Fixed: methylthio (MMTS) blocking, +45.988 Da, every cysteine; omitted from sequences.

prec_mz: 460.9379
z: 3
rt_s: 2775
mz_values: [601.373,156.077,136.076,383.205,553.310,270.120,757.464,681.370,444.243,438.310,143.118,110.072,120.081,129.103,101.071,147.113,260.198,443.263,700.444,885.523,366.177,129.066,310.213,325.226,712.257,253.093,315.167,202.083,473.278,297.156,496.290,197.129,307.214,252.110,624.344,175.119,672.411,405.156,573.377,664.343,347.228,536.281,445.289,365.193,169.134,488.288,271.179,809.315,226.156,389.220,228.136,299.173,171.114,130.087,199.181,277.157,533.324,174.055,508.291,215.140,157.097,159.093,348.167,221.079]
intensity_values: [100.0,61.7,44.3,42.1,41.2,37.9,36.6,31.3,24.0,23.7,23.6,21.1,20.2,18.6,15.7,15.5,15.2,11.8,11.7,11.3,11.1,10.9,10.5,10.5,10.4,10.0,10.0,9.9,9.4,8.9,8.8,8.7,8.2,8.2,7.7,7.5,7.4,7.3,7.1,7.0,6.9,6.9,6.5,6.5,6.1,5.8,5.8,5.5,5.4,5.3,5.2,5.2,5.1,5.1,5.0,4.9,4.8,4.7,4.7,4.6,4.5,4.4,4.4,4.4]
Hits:
1) KPVLYVGAGILNH (confident, 99%)
Molecular formula: C65H105N17O16
Monoisotopic mass: 1379.7925 Da
Error: -0.5 ppm
Share of listed intensity explained: 77%
Backbone bonds with an ion: 11 of 12
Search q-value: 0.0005
Source protein: Acetolactate synthase catalytic subunit, mitochondrial (ILV2, P07342)
Location: 301-313
Protein's organism: Saccharomyces cerevisiae
Residues whose order the peaks leave open: K1-P2
Interpreted peaks: internal GA-28 = 101.07 | imm(H) = 110.07 | internal GA = 129.07 | internal VG-28 = 129.10 | imm(Y) = 136.08 | internal GI-28 = 143.12 | y1 = 156.08 | internal VG = 157.10 | internal PV-28 = 169.13 | internal GI = 171.11 | internal PV = 197.13 | b2 = 226.16 | internal LN = 228.14 | y2-18 = 252.11 | y2-17 = 253.09 | y2 = 270.12 | y5^2+ = 277.16 | internal GAGI = 299.17 | b3-18 = 307.21 | internal PVL = 310.21 | b3 = 325.23 | y3-18 = 365.19 | y3-17 = 366.18 | y3 = 383.21 | b4 = 438.31 | b9^2+ = 443.26 | internal PVLY = 473.28 | y4 = 496.29 | y5-17 = 536.28 | y5 = 553.31 | a5 = 573.38 | b5 = 601.37 | y6 = 624.34 | y7-17 = 664.34 | y7 = 681.37 | b6 = 700.44 | b7 = 757.46 | b9 = 885.52

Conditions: organism=Saccharomyces cerevisiae. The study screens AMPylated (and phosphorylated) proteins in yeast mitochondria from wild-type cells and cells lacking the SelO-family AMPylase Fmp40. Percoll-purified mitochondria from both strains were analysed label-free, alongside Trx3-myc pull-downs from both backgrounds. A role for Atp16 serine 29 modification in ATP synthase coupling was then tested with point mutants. Experimental condition: material: mitochondria; method: Orbitrap Exploris 480, DDA positive mode. Enzymatic digestion was performed using trypsin.